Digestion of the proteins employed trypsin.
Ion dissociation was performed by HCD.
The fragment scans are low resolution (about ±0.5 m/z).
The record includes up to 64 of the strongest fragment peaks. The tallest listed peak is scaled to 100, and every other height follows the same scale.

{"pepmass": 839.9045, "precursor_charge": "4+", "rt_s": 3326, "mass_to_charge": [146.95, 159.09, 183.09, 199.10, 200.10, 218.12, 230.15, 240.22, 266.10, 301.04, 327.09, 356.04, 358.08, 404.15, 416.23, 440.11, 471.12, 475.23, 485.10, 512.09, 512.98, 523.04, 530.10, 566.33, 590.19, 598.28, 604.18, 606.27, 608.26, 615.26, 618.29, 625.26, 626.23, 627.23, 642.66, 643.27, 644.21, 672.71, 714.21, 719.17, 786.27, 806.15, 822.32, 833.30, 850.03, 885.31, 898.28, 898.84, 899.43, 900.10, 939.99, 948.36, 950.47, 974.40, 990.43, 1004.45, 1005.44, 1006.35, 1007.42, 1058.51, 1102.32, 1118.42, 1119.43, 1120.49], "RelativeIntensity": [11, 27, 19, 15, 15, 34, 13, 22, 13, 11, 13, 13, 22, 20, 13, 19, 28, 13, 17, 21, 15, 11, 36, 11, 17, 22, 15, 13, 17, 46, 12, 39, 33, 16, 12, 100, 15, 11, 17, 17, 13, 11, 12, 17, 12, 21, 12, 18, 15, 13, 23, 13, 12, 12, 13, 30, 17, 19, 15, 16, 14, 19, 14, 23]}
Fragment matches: y1 146.95, y2 218.12, y3 404.15, y4 475.23, y5 604.18, y7 833.30, y9 1004.45, y10 1118.42, b3 356.04, b4 485.10, b17++ 948.36, b20++ 1120.49, y2-H2O 200.10, immonium W 159.09, y9 iso1 1005.44, y10 iso1 1119.43
Peptide call: C(pyrocam)LVEKGDVAFVKHQTVTQNTNGNNDEAWAK (likely, 70%) / other (long shot, 30%)
Precursor neutral mass: 3355.589 Da